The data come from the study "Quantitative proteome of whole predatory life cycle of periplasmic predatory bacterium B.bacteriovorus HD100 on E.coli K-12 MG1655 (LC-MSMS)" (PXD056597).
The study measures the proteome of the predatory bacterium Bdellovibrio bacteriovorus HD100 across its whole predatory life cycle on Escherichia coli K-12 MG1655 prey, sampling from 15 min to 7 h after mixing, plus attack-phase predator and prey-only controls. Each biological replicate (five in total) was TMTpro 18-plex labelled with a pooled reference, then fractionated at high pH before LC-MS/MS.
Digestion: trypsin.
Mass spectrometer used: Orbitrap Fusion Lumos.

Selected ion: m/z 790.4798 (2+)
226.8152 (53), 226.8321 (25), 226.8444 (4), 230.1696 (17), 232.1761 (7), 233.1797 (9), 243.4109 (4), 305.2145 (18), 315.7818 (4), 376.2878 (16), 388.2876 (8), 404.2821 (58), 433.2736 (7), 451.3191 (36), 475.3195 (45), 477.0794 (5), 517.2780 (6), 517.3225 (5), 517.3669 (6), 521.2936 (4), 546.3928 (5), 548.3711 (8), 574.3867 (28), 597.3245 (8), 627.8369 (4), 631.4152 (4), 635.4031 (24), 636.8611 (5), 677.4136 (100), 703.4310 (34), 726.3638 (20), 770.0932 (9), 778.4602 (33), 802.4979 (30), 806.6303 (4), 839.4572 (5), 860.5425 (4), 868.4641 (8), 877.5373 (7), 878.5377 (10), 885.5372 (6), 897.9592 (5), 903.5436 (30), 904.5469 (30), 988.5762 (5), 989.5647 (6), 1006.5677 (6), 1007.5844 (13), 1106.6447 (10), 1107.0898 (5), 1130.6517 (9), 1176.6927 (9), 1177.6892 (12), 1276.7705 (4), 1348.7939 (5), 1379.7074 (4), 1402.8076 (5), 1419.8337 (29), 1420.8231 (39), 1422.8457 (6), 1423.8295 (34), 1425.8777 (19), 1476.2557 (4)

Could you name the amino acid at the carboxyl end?
Lysine, K.

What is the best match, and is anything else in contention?
[+304.2071]-VAVEVTPEK[+304.2071]
Confidence in the match: 99%

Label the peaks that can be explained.
- intact tag, 305.2145
- a1, 376.2878
- b1, 404.2821
- y1, 451.3191
- b2, 475.3195
- a3, 546.3928
- b3, 574.3867
- y3, 677.4136
- b4, 703.4310
- y4, 778.4602
- b5, 802.4979
- y5, 877.5373
- b6-H2O, 885.5372
- b6, 903.5436
- b6 isotope, 904.5469
- y6, 1006.5677

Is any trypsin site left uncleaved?
Missed cleavages: none.